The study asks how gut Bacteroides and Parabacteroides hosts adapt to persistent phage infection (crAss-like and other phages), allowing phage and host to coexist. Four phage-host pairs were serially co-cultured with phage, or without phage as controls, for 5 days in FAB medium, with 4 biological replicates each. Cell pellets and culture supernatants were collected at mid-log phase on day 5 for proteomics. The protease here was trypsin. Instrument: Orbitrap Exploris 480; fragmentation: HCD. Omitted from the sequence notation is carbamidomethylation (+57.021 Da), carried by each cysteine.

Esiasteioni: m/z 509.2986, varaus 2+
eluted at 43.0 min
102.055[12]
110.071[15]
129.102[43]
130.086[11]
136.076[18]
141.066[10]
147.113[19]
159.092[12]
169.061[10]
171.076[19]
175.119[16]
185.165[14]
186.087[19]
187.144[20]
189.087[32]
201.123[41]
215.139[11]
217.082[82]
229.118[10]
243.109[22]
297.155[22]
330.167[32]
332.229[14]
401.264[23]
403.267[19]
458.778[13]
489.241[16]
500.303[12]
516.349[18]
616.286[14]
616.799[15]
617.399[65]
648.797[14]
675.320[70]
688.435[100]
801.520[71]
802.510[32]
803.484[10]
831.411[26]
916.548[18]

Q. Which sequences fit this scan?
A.
1) TDLATLAGKK - 0.99

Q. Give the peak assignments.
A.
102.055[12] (unknown)
110.071[15] (unknown)
129.102[43] (y1-H2O)
130.086[11] (y1-NH3)
136.076[18] (unknown)
141.066[10] (unknown)
147.113[19] (y1)
159.092[12] (unknown)
169.061[10] (unknown)
171.076[19] (unknown)
175.119[16] (unknown)
185.165[14] (unknown)
186.087[19] (unknown)
187.144[20] (internal TL-CO)
189.087[32] (a2)
201.123[41] (internal DL-CO)
215.139[11] (internal TL)
217.082[82] (b2)
229.118[10] (internal DL)
243.109[22] (unknown)
297.155[22] (unknown)
330.167[32] (b3)
332.229[14] (y3)
401.264[23] (y8²⁺)
403.267[19] (y4)
458.778[13] (y9²⁺)
489.241[16] (unknown)
500.303[12] (unknown)
516.349[18] (y5)
616.286[14] (unknown)
616.799[15] (unknown)
617.399[65] (y6)
648.797[14] (unknown)
675.320[70] (unknown)
688.435[100] (y7)
801.520[71] (y8)
802.510[32] (unknown)
803.484[10] (unknown)
831.411[26] (unknown)
916.548[18] (y9)
Likely also present: ANGVWNEAR/2 at m/z 508.75, with 175.119 y1 | 186.087 b2 | 243.109 b3 | 489.241 y4 | 675.320 y5 | 831.411 y7